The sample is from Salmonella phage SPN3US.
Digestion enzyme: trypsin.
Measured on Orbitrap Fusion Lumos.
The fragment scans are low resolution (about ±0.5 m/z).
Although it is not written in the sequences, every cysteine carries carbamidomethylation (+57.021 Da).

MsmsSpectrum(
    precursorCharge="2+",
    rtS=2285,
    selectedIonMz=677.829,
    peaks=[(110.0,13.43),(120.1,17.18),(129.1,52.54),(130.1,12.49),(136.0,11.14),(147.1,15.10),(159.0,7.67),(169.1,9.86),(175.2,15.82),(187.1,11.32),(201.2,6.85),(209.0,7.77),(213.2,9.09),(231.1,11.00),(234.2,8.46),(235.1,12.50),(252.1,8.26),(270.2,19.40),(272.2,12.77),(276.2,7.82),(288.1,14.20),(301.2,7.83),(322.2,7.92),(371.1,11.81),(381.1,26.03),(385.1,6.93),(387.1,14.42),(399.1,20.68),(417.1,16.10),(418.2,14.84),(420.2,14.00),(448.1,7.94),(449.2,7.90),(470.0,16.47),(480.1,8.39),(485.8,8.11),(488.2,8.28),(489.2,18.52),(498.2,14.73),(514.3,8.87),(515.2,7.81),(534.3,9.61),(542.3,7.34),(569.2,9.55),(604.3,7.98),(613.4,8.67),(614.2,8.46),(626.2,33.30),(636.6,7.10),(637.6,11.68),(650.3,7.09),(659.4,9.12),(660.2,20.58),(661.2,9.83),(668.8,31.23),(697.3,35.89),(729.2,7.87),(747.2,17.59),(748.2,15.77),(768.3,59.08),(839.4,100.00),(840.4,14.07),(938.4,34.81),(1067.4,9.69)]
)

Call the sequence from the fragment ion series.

The precursor ion (m/z 677.829, charge 2+) has a neutral mass of 1353.643 Da.

y ladder, starting at 19.018 for water plus a proton, read from the C-terminus:
y1 175.2: +156.2 = R
y3 418.2: +243.0 = a gap (could be D + K/Q, or E + N, or G + W, or R + S, in either order)
y4 489.2: +71.0 = A
y5 626.2: +137.0 = H
y6 697.3: +71.1 = A
y7 768.3: +71.0 = A
y8 839.4: +71.1 = A
y9 938.4: +99.0 = V
y10 1067.4: +129.0 = E
Beyond the last y ion, up to the whole peptide (MH+): 287.3 = a gap (could be M + R, or T + W, in either order)

The b-ion series, read from the N-terminus, with a start of 1.007 (one proton):
b? 187.1: +186.1 = a gap (could be W, or A + D, or E + G, or S + V, in either order)
b? 288.1: +101.0 = T
b? 417.1: +129.0 = E
b? 729.2: +312.1 = tentatively R + R

Together the steps give <186.1>TEVAAAHA<243.0>R, with each open stretch written as its mass.

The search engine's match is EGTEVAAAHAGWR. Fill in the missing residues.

Gap 186.1 -> EG (186.064)
Gap 243.0 -> GW (243.101)
The whole peptide comes to 1353.643 Da, against 1353.643 measured.

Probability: 99%
Peak identities: immonium H at 110.0; y1 at 175.2; b2 at 187.1; b3 at 288.1; y7 2+ at 385.1; b4-H2O at 399.1; b4 at 417.1; y3 at 418.2; y8 2+ at 420.2; y9 2+ at 470.0; a5 at 488.2; y4 at 489.2; b5-H2O at 498.2; y10 2+ at 534.3; b6-H2O at 569.2; y12-H2O 2+ at 604.3; y12 2+ at 613.4; y5 at 626.2; precursor-H2O 2+ at 668.8; y6 at 697.3; b8 at 729.2; y7 at 768.3; y8 at 839.4; y8 isotope at 840.4; y9 at 938.4; y10 at 1067.4